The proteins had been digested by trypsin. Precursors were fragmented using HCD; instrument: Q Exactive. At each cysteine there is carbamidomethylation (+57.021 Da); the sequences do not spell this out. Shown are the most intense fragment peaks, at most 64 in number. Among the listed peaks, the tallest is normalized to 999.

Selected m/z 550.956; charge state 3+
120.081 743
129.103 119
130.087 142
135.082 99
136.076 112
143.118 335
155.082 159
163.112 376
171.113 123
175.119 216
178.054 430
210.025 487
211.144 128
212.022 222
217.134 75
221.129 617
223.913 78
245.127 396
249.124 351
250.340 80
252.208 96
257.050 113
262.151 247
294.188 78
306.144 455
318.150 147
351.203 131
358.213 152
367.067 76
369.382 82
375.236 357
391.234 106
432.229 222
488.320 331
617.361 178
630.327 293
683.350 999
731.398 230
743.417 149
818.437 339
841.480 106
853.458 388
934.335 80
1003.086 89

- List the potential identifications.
  GLM(ox)PGLTFSNELISR [almost certain]

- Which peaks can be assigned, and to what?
  120.081 imm(F), 143.118 a2, 171.113 b2, 175.119 y1, 245.127 y2-NH3, 262.151 y2, 318.150 b3, 351.203 b4-CH4SO, 358.213 y3-NH3, 375.236 y3, 488.320 y4, 617.361 y5, 818.437 y7

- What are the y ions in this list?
  y1, y2, y3, y4, y5 and y7.

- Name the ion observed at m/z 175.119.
  m/z 175.119 is identified as y1, representing the last residue (R), charge 1+.

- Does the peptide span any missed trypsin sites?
  Zero missed sites.